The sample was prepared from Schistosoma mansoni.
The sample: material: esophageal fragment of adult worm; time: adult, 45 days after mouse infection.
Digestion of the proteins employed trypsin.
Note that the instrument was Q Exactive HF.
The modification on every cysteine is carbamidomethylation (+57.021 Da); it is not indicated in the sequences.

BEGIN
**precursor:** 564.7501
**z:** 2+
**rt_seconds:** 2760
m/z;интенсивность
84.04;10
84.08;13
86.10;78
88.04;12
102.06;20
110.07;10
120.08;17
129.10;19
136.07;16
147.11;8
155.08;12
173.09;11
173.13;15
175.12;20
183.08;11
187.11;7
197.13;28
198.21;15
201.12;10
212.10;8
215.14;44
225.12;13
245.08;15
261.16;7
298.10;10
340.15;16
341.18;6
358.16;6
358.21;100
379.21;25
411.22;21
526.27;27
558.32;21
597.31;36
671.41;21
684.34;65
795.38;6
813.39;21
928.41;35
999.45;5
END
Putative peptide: EADESAFGFR 0.99
Mods: none
Precursor error: -2.4 ppm
Intensity explained: 39%
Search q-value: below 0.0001
Peak assignments:
y6	684.34
y5	597.31
y8	928.41
y4	526.27
y3	379.21
y7	813.39
y1	175.12
a1	102.06
imm F	120.08
imm D	88.04
b2-H2O	183.08
a2	173.09
imm E-H2O	84.04
b3-H2O	298.10
y7-H2O	795.38
y9	999.45